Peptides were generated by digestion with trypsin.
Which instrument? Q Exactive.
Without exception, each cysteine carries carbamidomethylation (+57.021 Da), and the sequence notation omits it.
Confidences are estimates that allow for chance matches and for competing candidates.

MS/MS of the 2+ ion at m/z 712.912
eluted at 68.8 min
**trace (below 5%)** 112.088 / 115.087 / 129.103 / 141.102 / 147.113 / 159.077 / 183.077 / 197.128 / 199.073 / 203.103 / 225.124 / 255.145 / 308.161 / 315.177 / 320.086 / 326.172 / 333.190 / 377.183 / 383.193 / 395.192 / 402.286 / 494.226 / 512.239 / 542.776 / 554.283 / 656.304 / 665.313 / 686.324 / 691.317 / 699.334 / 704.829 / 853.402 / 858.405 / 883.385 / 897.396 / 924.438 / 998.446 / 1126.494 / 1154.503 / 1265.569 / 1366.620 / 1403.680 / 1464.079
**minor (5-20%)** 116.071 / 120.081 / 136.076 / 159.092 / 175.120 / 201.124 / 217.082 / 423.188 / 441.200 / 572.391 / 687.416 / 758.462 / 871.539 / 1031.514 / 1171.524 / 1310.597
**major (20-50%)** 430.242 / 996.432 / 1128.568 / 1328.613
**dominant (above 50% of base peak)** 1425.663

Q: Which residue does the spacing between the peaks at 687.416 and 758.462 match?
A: The gap is 71.046, which matches alanine (A), residue mass 71.037.

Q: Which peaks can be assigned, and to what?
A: y1 at 175.120; y3 at 402.286; y5 at 572.391; y6 at 687.416; y7 at 758.462; y8 at 871.539; b2 at 225.124; b3 at 326.172; b4 at 441.200; b5 at 554.283; b3-H2O at 308.161; b4-H2O at 423.188; a2 at 197.128; immonium R-NH3 at 112.088

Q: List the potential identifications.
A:
#1 [-17.0265]-QITDIIADAVVKR | 99%